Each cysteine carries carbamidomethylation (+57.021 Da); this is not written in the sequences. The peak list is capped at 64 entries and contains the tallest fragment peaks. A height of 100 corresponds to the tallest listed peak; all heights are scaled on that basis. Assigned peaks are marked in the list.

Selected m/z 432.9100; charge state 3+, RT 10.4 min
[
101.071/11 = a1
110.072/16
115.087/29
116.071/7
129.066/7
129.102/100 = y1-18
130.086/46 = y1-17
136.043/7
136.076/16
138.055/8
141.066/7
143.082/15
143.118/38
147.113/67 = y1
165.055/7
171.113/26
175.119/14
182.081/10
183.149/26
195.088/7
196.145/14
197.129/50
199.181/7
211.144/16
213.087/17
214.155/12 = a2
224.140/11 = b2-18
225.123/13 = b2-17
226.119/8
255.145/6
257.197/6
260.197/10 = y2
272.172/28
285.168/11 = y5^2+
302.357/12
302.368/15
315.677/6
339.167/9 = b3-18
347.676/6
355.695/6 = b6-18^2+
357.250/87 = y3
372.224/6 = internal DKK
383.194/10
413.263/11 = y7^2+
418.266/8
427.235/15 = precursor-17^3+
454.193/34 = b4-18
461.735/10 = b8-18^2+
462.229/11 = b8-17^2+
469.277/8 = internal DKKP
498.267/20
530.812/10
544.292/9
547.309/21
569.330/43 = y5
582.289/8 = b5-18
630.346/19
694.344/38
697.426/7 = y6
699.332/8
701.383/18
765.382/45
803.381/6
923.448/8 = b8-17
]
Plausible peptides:
- QLDDKKPDPIK, 0.99
Mods: none
Elemental formula: C57H97N15O19
Theoretical neutral mass: 1295.7085 Da
Precursor error: -0.3 ppm
Bond coverage: 6 of 10
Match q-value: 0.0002
Observed mass: 1295.708 Da
Peptide ends: one end was not made by the enzyme

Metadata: Source species: Legionella pneumophila. enzyme=trypsin. Which instrument and fragmentation? Q Exactive and HCD.